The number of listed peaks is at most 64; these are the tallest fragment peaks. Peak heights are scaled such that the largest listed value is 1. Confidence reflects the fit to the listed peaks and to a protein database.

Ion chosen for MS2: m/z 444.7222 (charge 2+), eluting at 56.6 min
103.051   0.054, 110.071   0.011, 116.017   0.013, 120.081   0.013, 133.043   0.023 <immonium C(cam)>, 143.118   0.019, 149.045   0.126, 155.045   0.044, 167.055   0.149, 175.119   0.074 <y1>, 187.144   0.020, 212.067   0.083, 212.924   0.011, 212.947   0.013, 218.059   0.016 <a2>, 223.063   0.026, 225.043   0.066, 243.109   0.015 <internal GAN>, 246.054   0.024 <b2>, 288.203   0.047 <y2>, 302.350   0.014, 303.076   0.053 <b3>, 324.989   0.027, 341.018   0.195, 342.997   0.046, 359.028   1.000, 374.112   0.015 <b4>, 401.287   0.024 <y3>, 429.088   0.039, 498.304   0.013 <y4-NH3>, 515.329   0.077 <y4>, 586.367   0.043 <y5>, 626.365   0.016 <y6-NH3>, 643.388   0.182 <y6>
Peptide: [Formyl]-GC[Carbamidomethyl]GANILR [probable, 90%]
Elemental formula: C35H61N13O12S
Bond coverage: 6 of 7
Order taken from the database: G1-C2

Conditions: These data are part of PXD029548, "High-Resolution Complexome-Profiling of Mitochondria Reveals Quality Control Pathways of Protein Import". The sample derives from Saccharomyces cerevisiae. Conditions of this sample: material: isolated mitochondria; extract: digitonin-solubilised protein complexes, blue native gel slice; fraction: gel slice 113. Proteins were proteolysed with trypsin. For these measurements the instrument was Orbitrap Exploris 480.